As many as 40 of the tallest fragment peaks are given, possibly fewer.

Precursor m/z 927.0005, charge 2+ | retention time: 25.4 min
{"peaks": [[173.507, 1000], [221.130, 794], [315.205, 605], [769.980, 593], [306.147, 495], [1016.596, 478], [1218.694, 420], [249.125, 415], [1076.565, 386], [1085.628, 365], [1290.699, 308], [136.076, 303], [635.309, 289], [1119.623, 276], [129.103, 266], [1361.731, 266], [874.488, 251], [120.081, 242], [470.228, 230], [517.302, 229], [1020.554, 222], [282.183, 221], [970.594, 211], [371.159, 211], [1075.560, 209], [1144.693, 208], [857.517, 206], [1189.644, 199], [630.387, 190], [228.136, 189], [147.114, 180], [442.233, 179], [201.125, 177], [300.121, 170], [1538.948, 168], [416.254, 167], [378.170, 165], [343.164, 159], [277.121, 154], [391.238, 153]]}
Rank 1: LAQHNIETLVVPDSAVF (about even)
Precursor neutral mass: 1851.986 Da
Interpreted peaks: 120.081 -> immonium F, 635.309 -> y_6+, 1020.554 -> b_9+, 1119.623 -> b_10+, 1218.694 -> b_11+

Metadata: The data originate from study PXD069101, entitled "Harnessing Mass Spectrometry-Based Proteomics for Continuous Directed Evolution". Sample species: Saccharomyces cerevisiae. Recorded for this sample: method: nano C18 LC, Orbitrap Fusion DDA, label-free. The proteins were cleaved with trypsin. Tandem mass spectra were obtained by HCD.